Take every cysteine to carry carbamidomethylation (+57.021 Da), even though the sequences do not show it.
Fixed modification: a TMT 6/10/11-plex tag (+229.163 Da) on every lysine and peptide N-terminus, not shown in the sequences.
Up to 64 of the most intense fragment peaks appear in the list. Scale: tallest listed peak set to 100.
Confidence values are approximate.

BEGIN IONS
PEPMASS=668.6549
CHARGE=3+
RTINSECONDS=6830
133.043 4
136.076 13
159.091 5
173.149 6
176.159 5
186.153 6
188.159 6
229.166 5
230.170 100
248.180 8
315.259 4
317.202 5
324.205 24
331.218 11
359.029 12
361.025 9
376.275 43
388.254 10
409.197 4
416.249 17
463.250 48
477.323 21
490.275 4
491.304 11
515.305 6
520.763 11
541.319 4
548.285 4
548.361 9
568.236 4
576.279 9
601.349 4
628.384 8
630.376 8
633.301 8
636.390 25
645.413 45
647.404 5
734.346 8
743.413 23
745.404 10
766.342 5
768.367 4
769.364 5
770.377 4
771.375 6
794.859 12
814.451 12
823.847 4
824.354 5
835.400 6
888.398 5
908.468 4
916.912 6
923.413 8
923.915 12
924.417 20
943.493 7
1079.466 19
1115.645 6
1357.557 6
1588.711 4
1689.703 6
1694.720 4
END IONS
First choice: WCGTTEDYDRDK
Posterior probability: 99%
Modifications: only the fixed ones | Elemental formula: C80[13C]8H132N20[15N]2O29S | Backbone bonds with an ion: 10 of 11 | Neutral mass: 2002.943 Da | Order not fixed by the main ion series: Y8-D9
Peak labels:
133.043,imm. C(cam)
136.076,imm. Y
159.091,imm. W
230.170,whole tag
324.205,y3(2+)
376.275,y1
388.254,a1
416.249,b1
463.250,y5(2+)
491.304,y2
520.763,y6(2+)
548.285,a2
576.279,b2
630.376,y3-NH3
633.301,b3
647.404,y3
734.346,b4
745.404,y4-NH3
794.859,y11(2+)
835.400,b5
908.468,y5-NH3
1079.466,b7
1357.557,b9
1588.711,y11

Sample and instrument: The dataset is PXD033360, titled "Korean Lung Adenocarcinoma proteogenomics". Sample from Homo sapiens. The sample: material: lung tissue; clinical group: never-smoker lung adenocarcinoma without EGFR or ALK alteration; extract: tryptic peptides, high-pH reversed-phase fraction, global proteome; fraction: 7. The peptides come from proteins digested with trypsin. Recorded with HCD fragmentation (instrument: Q Exactive).